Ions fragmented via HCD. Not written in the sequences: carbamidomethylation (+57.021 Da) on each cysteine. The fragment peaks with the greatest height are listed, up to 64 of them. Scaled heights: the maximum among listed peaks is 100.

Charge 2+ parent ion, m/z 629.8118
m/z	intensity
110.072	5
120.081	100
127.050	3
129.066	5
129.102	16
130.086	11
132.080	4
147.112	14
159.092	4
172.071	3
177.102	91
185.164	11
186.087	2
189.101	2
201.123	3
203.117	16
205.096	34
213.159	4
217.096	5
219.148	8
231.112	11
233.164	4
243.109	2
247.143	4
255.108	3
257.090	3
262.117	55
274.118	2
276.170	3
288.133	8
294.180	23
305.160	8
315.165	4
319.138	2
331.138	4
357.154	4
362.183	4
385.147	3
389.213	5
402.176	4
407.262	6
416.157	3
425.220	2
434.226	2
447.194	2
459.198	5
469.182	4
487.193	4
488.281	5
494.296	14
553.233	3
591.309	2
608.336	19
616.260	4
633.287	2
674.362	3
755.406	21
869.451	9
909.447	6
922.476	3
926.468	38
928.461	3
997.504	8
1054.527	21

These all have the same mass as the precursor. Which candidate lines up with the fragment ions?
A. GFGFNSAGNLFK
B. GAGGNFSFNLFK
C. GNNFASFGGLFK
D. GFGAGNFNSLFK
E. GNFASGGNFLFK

Option D.

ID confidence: 0.99
Ion assignments:
- immonium F, 120.081
- a(2), 177.102
- b(3), 262.117
- y(8), 926.468
- b(2), 205.096
- y(2), 294.180
- y(10), 1054.527
- y(6), 755.406
- y(5), 608.336
- y(1)-H2O, 129.102
- y(1), 147.112
- y(4), 494.296
- y(1)-NH3, 130.086
- y(7), 869.451
- y(9), 997.504
- y(3), 407.262
- y(8)-NH3, 909.447
- int. GA, 129.066
- int. NSL, 315.165
- b(6)-NH3, 487.193
- y(2)-H2O, 276.170
- int. SL, 201.123
- int. GN, 172.071
- y(5)-NH3, 591.309
- int. AGN, 243.109
- int. GNF, 319.138
- int. GAG, 186.087